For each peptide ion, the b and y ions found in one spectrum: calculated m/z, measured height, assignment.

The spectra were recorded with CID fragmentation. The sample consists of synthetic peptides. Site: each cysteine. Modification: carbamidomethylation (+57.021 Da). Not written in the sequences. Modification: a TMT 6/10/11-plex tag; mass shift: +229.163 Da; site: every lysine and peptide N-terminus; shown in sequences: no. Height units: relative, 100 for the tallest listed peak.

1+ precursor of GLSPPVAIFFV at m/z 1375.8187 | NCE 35
400.276 1 (b_2)
487.308 16 (b_3)
584.361 2 (b_4)
780.482 23 (b_6)
851.519 36 (b_7)
889.518 39 (y_8)
964.603 57 (b_8)
976.550 3 (y_9)
1089.634 1 (y_10)
1111.671 49 (b_9)
1258.740 100 (b_10)

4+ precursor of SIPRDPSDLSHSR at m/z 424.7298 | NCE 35
175.119 2 (y_1)
200.109 12 (y_3²⁺)
243.625 11 (y_4²⁺)
262.151 12 (y_2)
300.167 36 (y_5²⁺)
317.202 1 (b_1)
342.224 3 (b_4²⁺)
357.680 1 (y_6²⁺)
390.527 1 (y_10³⁺)
399.210 40 (y_3)
401.196 2 (y_7²⁺)
430.286 2 (b_2)
448.264 1 (b_6²⁺)
449.723 12 (y_8²⁺)
460.572 1 (y_12³⁺)
478.923 4 (b_11³⁺)
486.242 22 (y_4)
491.780 7 (b_7²⁺)
507.933 3 (b_12³⁺)
527.339 1 (b_3)
549.293 100 (b_8²⁺)
599.326 1 (y_5)
605.835 35 (b_9²⁺)
633.813 2 (y_11²⁺)
649.351 14 (b_10²⁺)

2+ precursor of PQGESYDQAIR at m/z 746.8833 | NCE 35
288.203 5 (y_2)
359.240 1 (y_3)
455.282 10 (b_2)
487.299 73 (y_4)
512.303 3 (b_3)
602.326 2 (y_5)
641.346 21 (b_4)
728.378 17 (b_5)
765.389 2 (y_6)
852.421 14 (y_7)
891.441 18 (b_6)
981.464 3 (y_8)
1006.468 100 (b_7)
1038.485 11 (y_9)
1134.526 8 (b_8)
1166.544 2 (y_10)
1205.564 13 (b_9)
1318.648 13 (b_10)

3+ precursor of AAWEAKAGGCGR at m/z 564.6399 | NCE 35
175.119 2 (y_1)
232.140 2 (y_2)
301.207 14 (b_1)
372.244 18 (b_2)
392.171 2 (y_3)
449.193 5 (y_4)
467.758 12 (y_7²⁺)
503.277 100 (y_8²⁺)
506.214 17 (y_5)
558.324 55 (b_3)
577.251 17 (y_6)
593.853 23 (b_7²⁺)
622.364 10 (b_8²⁺)
650.874 21 (b_9²⁺)
660.838 24 (y_10²⁺)
687.366 46 (b_4)
696.356 48 (y_11²⁺)
730.890 23 (b_10²⁺)
758.403 17 (b_5)
759.400 56 (b_11²⁺)
934.509 1 (y_7)
1005.546 2 (y_8)

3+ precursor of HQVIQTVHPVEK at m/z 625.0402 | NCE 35
248.147 2 (b_2²⁺)
297.682 2 (b_3²⁺)
351.223 7 (y_4²⁺)
354.224 2 (b_4²⁺)
367.229 3 (b_1)
376.276 6 (y_1)
418.253 6 (b_5²⁺)
419.753 12 (y_5²⁺)
468.777 9 (b_6²⁺)
495.288 5 (b_2)
505.318 14 (y_2)
518.311 3 (b_7²⁺)
519.811 1 (y_7²⁺)
586.841 45 (b_8²⁺)
594.356 7 (b_3)
604.387 12 (y_3)
635.367 2 (b_9²⁺)
684.901 3 (b_10²⁺)
689.916 2 (y_10²⁺)
701.440 100 (y_4)
707.440 9 (b_4)
749.422 4 (b_11²⁺)
753.946 2 (y_11²⁺)
835.499 5 (b_5)
838.498 10 (y_5)
936.546 4 (b_6)
937.567 2 (y_6)
1035.615 23 (b_7)
1038.615 1 (y_7)
1172.674 2 (b_8)